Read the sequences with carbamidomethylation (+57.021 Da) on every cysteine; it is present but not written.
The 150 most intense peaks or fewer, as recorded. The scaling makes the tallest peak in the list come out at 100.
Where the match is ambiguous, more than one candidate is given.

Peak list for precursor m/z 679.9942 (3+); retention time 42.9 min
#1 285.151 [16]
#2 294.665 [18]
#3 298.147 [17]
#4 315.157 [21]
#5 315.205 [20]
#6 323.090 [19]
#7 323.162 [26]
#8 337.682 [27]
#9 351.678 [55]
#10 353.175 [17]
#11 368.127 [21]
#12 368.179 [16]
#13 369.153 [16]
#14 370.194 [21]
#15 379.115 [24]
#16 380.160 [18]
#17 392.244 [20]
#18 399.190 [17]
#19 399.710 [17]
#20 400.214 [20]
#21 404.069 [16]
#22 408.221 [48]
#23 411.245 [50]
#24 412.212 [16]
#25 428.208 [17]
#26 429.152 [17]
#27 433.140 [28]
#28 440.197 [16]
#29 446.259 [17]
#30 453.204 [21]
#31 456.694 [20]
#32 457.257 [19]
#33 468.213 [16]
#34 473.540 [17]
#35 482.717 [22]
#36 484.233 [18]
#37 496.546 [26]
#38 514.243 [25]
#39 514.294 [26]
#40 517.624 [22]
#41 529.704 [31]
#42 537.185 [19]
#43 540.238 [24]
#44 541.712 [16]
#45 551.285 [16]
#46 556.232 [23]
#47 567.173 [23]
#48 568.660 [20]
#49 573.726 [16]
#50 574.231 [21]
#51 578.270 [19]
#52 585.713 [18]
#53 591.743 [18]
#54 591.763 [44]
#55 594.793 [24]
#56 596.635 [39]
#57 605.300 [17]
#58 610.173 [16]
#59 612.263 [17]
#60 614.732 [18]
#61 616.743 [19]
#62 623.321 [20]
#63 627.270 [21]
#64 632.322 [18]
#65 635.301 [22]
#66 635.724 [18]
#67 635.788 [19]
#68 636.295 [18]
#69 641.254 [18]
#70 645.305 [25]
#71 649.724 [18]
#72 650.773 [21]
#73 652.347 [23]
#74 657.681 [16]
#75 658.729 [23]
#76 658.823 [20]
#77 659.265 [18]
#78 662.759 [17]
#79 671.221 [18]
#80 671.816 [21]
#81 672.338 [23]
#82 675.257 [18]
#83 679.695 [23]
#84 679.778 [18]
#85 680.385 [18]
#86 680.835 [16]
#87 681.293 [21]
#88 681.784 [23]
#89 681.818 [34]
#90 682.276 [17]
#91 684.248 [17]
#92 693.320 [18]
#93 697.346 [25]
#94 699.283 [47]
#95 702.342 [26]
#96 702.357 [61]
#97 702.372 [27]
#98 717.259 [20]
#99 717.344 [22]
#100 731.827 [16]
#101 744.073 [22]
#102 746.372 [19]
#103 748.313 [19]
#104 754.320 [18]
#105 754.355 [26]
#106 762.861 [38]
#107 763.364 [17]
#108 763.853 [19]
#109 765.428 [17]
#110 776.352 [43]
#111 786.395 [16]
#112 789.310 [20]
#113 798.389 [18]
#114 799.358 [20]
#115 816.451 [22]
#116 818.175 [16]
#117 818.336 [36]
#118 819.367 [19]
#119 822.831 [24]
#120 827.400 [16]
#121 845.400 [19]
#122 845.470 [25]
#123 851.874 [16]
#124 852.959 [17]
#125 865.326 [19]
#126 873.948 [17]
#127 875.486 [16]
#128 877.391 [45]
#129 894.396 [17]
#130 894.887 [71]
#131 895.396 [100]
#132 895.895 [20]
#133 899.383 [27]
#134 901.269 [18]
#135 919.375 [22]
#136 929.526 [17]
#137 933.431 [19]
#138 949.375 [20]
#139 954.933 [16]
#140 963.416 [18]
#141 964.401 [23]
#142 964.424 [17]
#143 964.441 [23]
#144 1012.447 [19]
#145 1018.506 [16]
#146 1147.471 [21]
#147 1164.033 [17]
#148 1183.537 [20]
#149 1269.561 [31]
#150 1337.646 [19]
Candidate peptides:
#1 LSNAQGVVSAFSTMM[+15.9949]SVHR, 0.85
Molecular formula: C85H140N26O28S2
Calculated monoisotopic mass: 2036.9772 Da
Precursor error: -8.0 ppm
Share of listed intensity explained: 13%
Bonds covered: 8 of 18
Precursor neutral mass: 2036.961 Da
Residues the ladder does not order: L1-Q5, G6-V8, A10-F11, M15-S16, V17-R19
Labelled peaks:
m/z 411.245: y3
m/z 877.391: y7
m/z 591.763: y10(2+)
m/z 776.352: y6
m/z 762.861: y14(2+)
m/z 1269.561: y11
m/z 754.355: y14-17(2+)
m/z 323.162: y5(2+)
m/z 645.305: y5
m/z 964.441: y8
m/z 652.347: b7-18
m/z 482.717: y8(2+)
m/z 635.301: y11(2+)
m/z 380.160: y6-17(2+)
m/z 763.364: y14(2+) M+1

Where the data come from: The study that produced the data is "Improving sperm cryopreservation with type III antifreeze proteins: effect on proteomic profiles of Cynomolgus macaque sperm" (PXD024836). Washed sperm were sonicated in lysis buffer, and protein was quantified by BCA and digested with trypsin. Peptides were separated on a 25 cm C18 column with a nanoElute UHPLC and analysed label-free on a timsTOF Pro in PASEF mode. Experimental condition: organism: Macaca fascicularis; material: sperm. Proteolytic enzyme: trypsin. The instrument in this experiment was timsTOF Pro.